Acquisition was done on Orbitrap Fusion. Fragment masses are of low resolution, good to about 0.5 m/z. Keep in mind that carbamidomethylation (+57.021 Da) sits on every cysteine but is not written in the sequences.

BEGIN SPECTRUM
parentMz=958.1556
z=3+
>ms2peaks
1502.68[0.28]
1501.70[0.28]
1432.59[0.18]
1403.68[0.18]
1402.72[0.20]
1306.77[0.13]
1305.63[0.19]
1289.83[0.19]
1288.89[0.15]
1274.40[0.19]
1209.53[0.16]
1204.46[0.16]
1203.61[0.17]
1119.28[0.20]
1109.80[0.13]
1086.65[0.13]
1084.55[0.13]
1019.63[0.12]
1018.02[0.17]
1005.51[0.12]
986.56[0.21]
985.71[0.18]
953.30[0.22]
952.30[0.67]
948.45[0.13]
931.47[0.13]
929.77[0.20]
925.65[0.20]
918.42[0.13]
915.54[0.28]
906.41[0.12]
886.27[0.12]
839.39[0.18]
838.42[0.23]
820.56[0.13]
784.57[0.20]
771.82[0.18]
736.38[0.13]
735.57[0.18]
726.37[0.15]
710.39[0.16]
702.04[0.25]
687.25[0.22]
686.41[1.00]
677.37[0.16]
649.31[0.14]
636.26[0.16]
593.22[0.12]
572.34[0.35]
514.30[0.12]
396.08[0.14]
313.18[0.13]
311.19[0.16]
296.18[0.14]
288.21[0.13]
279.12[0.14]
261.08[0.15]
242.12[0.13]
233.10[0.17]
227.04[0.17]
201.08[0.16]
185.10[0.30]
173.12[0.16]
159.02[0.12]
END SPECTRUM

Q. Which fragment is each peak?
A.
m/z 185.10: y1
m/z 313.18: y2
m/z 838.42: y6
m/z 1305.63: y11
m/z 1402.72: y12
m/z 702.04: y12²⁺
m/z 1501.70: y13
m/z 1119.28: y19²⁺
m/z 296.18: b2
m/z 261.08: b4²⁺
m/z 636.26: b5
m/z 572.34: b9²⁺
m/z 686.41: b11²⁺
m/z 784.57: b13²⁺
m/z 1018.02: b18²⁺
m/z 279.12: b2-NH3
m/z 952.30: precursor-H2O³⁺
m/z 1306.77: y11 M+1
m/z 1403.68: y12 M+1
m/z 1502.68: y13 M+1

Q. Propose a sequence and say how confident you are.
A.
  ER[Label:13C(6)15N(4)]PQDR[Label:13C(6)15N(4)]PEDLDVPPALADFIHQQR[Label:13C(6)15N(4)] (99%)

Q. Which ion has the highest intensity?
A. m/z: 686.41 | Ion: b11²⁺ | Description: the first 11 residues (ERPQDRPEDLD), charge 2+